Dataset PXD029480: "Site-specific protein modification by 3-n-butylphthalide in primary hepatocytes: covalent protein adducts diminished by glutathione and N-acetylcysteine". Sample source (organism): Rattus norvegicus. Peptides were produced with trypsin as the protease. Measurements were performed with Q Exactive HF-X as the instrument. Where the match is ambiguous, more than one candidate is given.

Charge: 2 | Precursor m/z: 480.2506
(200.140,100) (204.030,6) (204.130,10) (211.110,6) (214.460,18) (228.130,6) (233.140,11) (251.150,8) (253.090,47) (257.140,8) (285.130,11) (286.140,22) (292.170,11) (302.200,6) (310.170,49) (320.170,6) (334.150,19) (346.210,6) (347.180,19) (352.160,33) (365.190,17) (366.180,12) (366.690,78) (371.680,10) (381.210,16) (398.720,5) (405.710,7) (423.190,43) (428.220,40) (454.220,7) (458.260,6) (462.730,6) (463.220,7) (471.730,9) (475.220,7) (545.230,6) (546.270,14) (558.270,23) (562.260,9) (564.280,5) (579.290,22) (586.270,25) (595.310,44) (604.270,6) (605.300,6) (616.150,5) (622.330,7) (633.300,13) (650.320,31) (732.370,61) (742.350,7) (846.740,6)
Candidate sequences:
  NLHDVAYK - 80%
Peak identities: 200.14 a(2), 211.11 b(2)-NH3, 228.13 b(2), 251.15 internal LH, 253.09 internal HD, 286.14 internal DVA, 310.17 y(2), 347.18 b(3)-H2O, 352.16 internal HDV, 365.19 b(3), 366.69 y(6)^2, 381.21 y(3), 471.73 parent-NH3^2, 562.26 b(5)-NH3, 579.29 b(5), 595.31 y(5), 622.33 a(6), 633.30 b(6)-NH3, 650.32 b(6), 732.37 y(6)